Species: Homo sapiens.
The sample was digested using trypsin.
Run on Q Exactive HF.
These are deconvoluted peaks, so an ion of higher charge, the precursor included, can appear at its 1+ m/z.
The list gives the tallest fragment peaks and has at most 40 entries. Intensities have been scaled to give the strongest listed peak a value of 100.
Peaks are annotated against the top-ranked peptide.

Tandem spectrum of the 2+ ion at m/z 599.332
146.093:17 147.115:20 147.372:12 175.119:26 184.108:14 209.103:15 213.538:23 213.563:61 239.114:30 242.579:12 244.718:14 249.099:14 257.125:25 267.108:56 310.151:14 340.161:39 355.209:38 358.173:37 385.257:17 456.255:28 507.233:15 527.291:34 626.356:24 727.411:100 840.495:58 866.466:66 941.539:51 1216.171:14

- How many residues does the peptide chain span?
  12 residues.

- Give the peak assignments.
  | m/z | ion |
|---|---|
| 727.411 | y7 |
| 840.495 | y8 |
| 941.539 | y9 |
| 340.161 | b4-H2O |
| 355.209 | y3 |
| 358.173 | b4 |
| 527.291 | y5 |
| 239.114 | b3-H2O |
| 456.255 | y4 |
| 257.125 | b3 |
| 626.356 | y6 |
| 147.115 | y1 |
| 209.103 | internal HA |
| 310.151 | internal ATH |

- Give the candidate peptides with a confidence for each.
  AGQTITVATHAK 99%